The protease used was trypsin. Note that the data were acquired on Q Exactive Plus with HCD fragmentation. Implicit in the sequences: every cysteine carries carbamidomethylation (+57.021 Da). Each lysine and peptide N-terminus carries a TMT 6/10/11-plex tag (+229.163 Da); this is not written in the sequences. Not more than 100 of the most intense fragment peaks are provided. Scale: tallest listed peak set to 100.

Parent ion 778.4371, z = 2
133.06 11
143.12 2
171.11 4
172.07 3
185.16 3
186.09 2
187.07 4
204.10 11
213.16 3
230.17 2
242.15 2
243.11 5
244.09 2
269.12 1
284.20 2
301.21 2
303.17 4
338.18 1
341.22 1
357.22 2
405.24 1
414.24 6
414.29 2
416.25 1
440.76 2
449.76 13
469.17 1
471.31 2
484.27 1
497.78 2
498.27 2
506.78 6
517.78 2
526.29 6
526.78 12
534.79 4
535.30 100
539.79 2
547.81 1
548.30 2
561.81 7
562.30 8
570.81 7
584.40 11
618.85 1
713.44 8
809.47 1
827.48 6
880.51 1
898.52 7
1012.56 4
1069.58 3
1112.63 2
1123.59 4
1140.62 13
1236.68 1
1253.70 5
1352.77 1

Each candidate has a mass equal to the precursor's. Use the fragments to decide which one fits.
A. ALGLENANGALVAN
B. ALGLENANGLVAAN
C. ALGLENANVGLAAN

Candidate A. Matched ions (b and y): 16 for A, 12 for B and 11 for C.

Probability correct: 99%
Ion assignments: 1140.62 b10, 133.06 y1, 204.10 y2, 584.40 b4, 713.44 b5, 898.52 b7, 827.48 b6, 1253.70 b11, 243.11 ANG internal, 187.07 y2-NH3, 1123.59 b10-NH3, 1012.56 b8, 303.17 y3, 1069.58 b9, 414.29 b2, 1112.63 a10, 186.09 y2-H2O, 301.21 b1, 471.31 b3, 284.20 LGL internal, 230.17 whole tag, 242.15 GAL internal, 1236.68 b11-NH3, 341.22 GALV internal, 880.51 b7-H2O, 1352.77 b12, 416.25 y4, 809.47 b6-H2O